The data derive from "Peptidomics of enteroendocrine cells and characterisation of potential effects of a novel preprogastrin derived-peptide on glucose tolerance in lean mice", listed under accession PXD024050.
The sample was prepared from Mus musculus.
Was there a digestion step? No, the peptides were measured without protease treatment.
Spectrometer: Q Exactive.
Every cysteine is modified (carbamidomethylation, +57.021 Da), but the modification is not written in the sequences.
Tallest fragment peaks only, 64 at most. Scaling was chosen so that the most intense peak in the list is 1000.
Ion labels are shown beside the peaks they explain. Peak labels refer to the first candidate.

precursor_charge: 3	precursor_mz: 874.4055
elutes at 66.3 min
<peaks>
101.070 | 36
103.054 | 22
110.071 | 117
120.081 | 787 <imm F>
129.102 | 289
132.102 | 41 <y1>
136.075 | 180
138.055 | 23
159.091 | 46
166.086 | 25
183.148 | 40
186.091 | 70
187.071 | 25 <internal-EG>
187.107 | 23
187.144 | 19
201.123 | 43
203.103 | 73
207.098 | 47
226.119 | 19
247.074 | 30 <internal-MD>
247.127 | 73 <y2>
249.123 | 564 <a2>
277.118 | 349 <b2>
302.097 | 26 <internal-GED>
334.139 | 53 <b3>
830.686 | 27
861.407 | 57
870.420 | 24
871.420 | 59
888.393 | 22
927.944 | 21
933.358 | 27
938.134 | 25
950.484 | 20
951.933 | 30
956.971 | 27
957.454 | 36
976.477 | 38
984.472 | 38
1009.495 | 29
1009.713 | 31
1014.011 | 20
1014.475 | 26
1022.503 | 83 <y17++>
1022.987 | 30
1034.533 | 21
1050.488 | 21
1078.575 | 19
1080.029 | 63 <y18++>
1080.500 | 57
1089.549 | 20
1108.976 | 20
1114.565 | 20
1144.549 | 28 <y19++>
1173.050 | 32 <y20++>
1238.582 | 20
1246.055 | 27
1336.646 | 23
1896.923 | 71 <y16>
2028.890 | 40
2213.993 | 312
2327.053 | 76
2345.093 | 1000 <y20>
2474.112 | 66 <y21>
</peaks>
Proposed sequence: FEGEDFSETLTRAKFEELNMDL
Chance of being right: 90%
Theoretical neutral mass: 2620.2003 Da
Share of listed intensity explained: 58%
Species: Mus musculus